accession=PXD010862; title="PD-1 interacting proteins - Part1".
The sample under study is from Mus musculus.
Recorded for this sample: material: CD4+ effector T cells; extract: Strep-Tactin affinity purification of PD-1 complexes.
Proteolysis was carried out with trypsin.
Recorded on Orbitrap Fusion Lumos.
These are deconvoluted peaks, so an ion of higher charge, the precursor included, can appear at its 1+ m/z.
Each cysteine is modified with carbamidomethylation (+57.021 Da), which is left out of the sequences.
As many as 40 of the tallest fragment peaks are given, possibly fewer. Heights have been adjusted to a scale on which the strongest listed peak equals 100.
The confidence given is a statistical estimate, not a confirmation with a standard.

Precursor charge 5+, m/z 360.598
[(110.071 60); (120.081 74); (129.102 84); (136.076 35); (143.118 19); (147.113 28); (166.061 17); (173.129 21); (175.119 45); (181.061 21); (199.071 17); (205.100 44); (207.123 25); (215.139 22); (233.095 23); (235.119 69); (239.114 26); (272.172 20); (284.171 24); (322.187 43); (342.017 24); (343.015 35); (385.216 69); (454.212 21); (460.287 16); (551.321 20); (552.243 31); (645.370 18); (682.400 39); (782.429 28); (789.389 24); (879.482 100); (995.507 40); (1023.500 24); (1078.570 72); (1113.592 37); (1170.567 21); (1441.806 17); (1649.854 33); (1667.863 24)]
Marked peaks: 147.11 (y1), 284.17 (y2), 385.22 (y3), 645.37 (y5), 782.43 (y6), 879.48 (y7), 1113.59 (y9), 1441.81 (y12), 129.10 (y1-H2O), 1667.86 (y14-H2O), 215.14 (a2), 110.07 (Imm-H), 120.08 (Imm-F)
Peptide: LEDTVKPHPHFLTHK - 99%
PTMs: none | Matched intensity: 41% | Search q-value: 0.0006 | From protein: Unconventional myosin-Ic (Myo1c, Q9WTI7) | Protein positions: 513-527 | Taxon: Mus musculus | Neutral mass: 1797.954 Da